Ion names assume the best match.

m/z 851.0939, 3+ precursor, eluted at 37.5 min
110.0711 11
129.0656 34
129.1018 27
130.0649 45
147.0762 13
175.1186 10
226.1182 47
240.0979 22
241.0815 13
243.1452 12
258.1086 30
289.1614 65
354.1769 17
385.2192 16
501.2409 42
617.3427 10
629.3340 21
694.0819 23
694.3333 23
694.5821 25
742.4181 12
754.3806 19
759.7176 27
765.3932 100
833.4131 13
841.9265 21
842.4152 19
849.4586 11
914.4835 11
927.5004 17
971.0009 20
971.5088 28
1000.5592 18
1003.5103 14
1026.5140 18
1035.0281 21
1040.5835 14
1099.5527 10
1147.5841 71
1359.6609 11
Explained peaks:
| m/z | ion |
|---|---|
| 175.12 | y1 |
| 289.16 | y2 |
| 501.24 | y4 |
| 629.33 | y5 |
| 742.42 | y6 |
| 927.50 | y8 |
| 1040.58 | y9 |
| 849.46 | y14^2 |
| 971.00 | y16^2 |
| 1035.03 | y17^2 |
| 1147.58 | y19^2 |
| 765.39 | y19^3 |
| 258.11 | b2 |
| 1026.51 | y17-NH3^2 |
| 240.10 | b2-H2O |
| 241.08 | b2-NH3 |
| 354.18 | int(QPQ) |
| 971.51 | y16^2 iso1 |
Candidates:
* EQPQQNEC(+57.02)QIQKLNALKPDNR, 0.99
Mods: carbamidomethylation on C8
Molecular formula: C105H175N35O37S
Precursor error: -0.4 ppm
Bond coverage: 11 of 20
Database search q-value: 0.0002
Source protein: Glycinin G1 (GY1, P04776)
Location: 24-44
Protein's organism: Glycine max

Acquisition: The sample: organism: Glycine max; material: soybean protein isolate; extract: alkaline extraction, acid precipitation, soluble at pH 7.2, ultrafiltration 3 kDa. The protease here was trypsin. For these measurements the instrument was Orbitrap Exploris 480 and fragmentation was done by HCD.